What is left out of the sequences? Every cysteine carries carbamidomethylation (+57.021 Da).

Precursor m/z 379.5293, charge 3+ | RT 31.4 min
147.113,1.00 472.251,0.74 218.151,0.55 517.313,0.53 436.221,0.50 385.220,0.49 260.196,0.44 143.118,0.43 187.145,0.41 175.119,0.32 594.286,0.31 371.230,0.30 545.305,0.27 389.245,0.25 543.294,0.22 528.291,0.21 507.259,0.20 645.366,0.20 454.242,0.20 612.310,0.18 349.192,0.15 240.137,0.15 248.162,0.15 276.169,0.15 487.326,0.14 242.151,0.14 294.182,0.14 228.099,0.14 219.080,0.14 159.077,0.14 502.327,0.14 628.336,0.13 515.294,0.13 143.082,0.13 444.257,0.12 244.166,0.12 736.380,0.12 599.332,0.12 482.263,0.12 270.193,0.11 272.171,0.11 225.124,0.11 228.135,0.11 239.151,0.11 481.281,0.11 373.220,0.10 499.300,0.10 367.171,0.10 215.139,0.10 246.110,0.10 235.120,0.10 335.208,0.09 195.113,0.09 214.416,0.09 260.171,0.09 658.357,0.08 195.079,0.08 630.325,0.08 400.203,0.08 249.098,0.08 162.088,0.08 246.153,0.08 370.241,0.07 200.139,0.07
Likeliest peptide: RLDSASASMAK (secure, 99%)
PTMs: none; Calculated monoisotopic mass: 1135.5656 Da; Matched intensity: 42%; Bond coverage: 9 of 10; Source protein: Long-chain specific acyl-CoA dehydrogenase, mitochondrial (Acadl, P15650)
Annotated peaks:
147.113,1.00 [y1] 472.251,0.74 [b4] 218.151,0.55 [y2] 517.313,0.53 [unassigned] 436.221,0.50 [y4] 385.220,0.49 [b3] 260.196,0.44 [unassigned] 143.118,0.43 [unassigned] 187.145,0.41 [unassigned] 175.119,0.32 [unassigned] 594.286,0.31 [y6] 371.230,0.30 [unassigned] 545.305,0.27 [unassigned] 389.245,0.25 [unassigned] 543.294,0.22 [b5] 528.291,0.21 [unassigned] 507.259,0.20 [y5] 645.366,0.20 [unassigned] 454.242,0.20 [b4-18] 612.310,0.18 [b6-18] 349.192,0.15 [y3] 240.137,0.15 [unassigned] 248.162,0.15 [unassigned] 276.169,0.15 [unassigned] 487.326,0.14 [unassigned] 242.151,0.14 [unassigned] 294.182,0.14 [unassigned] 228.099,0.14 [int(SAS-18)] 219.080,0.14 [unassigned] 159.077,0.14 [unassigned] 502.327,0.14 [unassigned] 628.336,0.13 [unassigned] 515.294,0.13 [a5] 143.082,0.13 [unassigned] 444.257,0.12 [a4] 244.166,0.12 [unassigned] 736.380,0.12 [unassigned] 599.332,0.12 [unassigned] 482.263,0.12 [unassigned] 270.193,0.11 [b2] 272.171,0.11 [unassigned] 225.124,0.11 [unassigned] 228.135,0.11 [unassigned] 239.151,0.11 [unassigned] 481.281,0.11 [unassigned] 373.220,0.10 [unassigned] 499.300,0.10 [unassigned] 367.171,0.10 [unassigned] 215.139,0.10 [unassigned] 246.110,0.10 [int(SAS)] 235.120,0.10 [unassigned] 335.208,0.09 [unassigned] 195.113,0.09 [unassigned] 214.416,0.09 [unassigned] 260.171,0.09 [unassigned] 658.357,0.08 [unassigned] 195.079,0.08 [unassigned] 630.325,0.08 [b6] 400.203,0.08 [unassigned] 249.098,0.08 [unassigned] 162.088,0.08 [unassigned] 246.153,0.08 [unassigned] 370.241,0.07 [unassigned] 200.139,0.07 [y2-18]

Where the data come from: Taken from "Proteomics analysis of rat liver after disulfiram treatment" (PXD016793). The sample under study is from Rattus norvegicus. Sample conditions: strain: Sprague-Dawley; material: liver; treatment: none (standard diet alone); dose: 0 mg/kg body weight; medium: standard diet; time: 12 weeks. Proteins were cut into peptides with trypsin. The instrument in this experiment was Q Exactive; ions were fragmented by HCD.